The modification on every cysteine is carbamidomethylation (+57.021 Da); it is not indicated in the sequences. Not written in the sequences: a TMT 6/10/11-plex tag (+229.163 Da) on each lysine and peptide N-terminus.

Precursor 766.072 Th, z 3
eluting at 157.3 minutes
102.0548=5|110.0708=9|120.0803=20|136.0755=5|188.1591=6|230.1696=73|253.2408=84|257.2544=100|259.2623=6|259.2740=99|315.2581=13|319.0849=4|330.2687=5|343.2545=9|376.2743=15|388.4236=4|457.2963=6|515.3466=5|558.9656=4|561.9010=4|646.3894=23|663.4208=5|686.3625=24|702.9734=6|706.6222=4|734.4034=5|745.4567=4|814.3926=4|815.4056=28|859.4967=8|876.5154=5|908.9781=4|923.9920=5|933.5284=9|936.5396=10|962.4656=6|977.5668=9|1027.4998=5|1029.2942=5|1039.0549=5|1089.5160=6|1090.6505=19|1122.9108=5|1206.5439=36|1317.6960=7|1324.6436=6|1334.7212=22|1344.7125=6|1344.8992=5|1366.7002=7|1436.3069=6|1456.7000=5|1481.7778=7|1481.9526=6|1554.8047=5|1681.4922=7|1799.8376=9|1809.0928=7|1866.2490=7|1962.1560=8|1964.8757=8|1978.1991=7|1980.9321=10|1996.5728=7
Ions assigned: y1 at 376.2743, y3 at 663.4208, y5 at 876.5154, y6 at 977.5668, y7 at 1090.6505, y9 at 1334.7212, y10 at 1481.7778, b1 at 343.2545, b2 at 457.2963, b4 at 686.3625, b5 at 815.4056, b6 at 962.4656, b8 at 1206.5439, y2-NH3 at 515.3466, y3-NH3 at 646.3894, y4-NH3 at 745.4567, y5-NH3 at 859.4967, y9-NH3 at 1317.6960, a1 at 315.2581, imm E at 102.0548, imm F at 120.0803, tag ion at 230.1696
Match: INNDEFEDLTNVMRK
Estimated probability: 99%
PTMs: only the fixed ones
Formula: C93[13C]8H164N24[15N]2O32S
Theoretical neutral mass: 2295.1935 Da
Matched intensity: 40%
Bond coverage: 10 of 14
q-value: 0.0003
Observed mass: 2295.194 Da
Residues whose order the peaks leave open: N3-D4, E7-D8, N11-V12, M13-R14

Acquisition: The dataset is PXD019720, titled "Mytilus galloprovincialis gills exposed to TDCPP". The sample was prepared from Mytilus galloprovincialis. The sample: run type: fraction series; material: gills; mixed conditions: control, solvent control (acetone) and TDCPP 10 µg/L at 7 and 28 days; extract: high pH reversed-phase peptide fraction; fraction: fraction 5. The digesting enzyme was trypsin. Instrument = LTQ Orbitrap Elite.